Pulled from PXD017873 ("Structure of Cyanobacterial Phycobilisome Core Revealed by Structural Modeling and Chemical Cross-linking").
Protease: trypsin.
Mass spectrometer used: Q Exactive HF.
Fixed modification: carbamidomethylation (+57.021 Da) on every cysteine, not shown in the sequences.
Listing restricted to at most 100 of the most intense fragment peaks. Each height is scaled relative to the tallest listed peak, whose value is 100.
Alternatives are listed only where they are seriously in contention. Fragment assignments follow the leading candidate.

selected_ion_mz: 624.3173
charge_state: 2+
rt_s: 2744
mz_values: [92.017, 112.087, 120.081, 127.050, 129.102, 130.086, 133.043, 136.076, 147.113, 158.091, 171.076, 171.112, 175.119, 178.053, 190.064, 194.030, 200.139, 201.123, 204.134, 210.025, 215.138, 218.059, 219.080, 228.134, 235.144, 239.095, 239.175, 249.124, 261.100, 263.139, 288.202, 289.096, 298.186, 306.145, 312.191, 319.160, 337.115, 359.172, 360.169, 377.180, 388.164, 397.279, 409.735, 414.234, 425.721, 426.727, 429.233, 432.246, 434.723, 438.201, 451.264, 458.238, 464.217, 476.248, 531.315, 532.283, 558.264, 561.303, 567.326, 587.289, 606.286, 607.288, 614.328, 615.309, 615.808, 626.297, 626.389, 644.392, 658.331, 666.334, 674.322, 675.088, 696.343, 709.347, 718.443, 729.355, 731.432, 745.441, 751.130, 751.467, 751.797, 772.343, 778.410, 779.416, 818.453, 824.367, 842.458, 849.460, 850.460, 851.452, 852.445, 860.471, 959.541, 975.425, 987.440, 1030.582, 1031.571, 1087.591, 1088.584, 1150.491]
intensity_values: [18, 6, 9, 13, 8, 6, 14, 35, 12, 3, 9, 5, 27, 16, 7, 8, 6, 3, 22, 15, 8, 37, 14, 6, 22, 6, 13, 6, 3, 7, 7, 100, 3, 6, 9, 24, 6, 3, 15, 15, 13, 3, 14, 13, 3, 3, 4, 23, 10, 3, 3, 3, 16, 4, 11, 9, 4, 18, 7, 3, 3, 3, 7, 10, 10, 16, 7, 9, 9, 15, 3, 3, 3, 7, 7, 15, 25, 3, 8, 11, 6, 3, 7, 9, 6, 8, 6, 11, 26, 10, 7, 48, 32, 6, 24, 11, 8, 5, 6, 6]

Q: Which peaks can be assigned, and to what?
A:
147.113 y1
204.134 y2
319.160 y3
432.246 y4
531.315 y5
644.392 y6
731.432 y7
860.471 y8
959.541 y9
1030.582 y10
1087.591 y11
218.059 b2
289.096 b3
388.164 b4
129.102 y1-H2O
130.086 y1-NH3
414.234 y4-H2O
626.389 y6-H2O
842.458 y8-H2O
133.043 a1
190.064 a2
261.100 a3
360.169 a4
615.309 parent-H2O²⁺
615.808 parent-NH3²⁺
228.134 internal GAV
429.233 internal VESL

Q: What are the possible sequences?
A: CGAVESLVIDGK, high, 99%